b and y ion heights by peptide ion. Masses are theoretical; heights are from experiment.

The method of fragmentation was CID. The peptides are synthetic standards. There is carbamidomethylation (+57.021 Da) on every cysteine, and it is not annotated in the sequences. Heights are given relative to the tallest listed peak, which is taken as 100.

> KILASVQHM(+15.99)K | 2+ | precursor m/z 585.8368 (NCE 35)
(242.186 | 12) = b2;(294.148 | 12) = y2;(355.270 | 8) = b3;
(373.187 | 8) = y6++;(408.705 | 8) = y7++;(426.307 | 29) = b4;
(431.207 | 21) = y3;(439.266 | 12) = b8++;(465.247 | 25) = y8++;
(512.784 | 42) = b9++;(513.340 | 33) = b5;(521.789 | 100) = y9++;
(559.266 | 50) = y4;(612.408 | 21) = b6;(658.334 | 12) = y5;
(740.466 | 8) = b7;(745.366 | 42) = y6;(816.403 | 42) = y7;
(877.525 | 25) = b8;(929.487 | 79) = y8;(1024.561 | 21) = b9;
(1042.571 | 33) = y9

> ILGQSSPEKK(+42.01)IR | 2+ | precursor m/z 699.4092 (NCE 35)
(227.175 | 5) = b2;(284.197 | 1) = b3;(288.203 | 3) = y2;
(406.753 | 3) = y6++;(412.255 | 4) = b4;(450.269 | 3) = y7++;
(458.309 | 11) = y3;(470.759 | 1) = b9++;(493.785 | 5) = y8++;
(499.287 | 2) = b5;(557.814 | 7) = y9++;(586.404 | 100) = y4;
(642.867 | 34) = y11++;(683.372 | 1) = b7;(715.446 | 2) = y5;
(812.499 | 55) = y6;(899.531 | 28) = y7;(940.510 | 2) = b9;
(986.563 | 43) = y8;(1110.615 | 3) = b10;(1114.621 | 2) = y9;
(1171.643 | 20) = y10;(1223.699 | 7) = b11

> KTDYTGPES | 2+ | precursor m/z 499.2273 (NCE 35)
(230.150 | 1) = b2;(332.145 | 8) = y3;(345.177 | 4) = b3;
(382.185 | 3) = b7++;(389.167 | 18) = y4;(446.706 | 33) = b8++;
(490.214 | 100) = y5;(508.240 | 11) = b4;(609.288 | 23) = b5;
(653.278 | 3) = y6;(666.309 | 13) = b6;(763.362 | 2) = b7;
(768.305 | 3) = y7;(892.405 | 39) = b8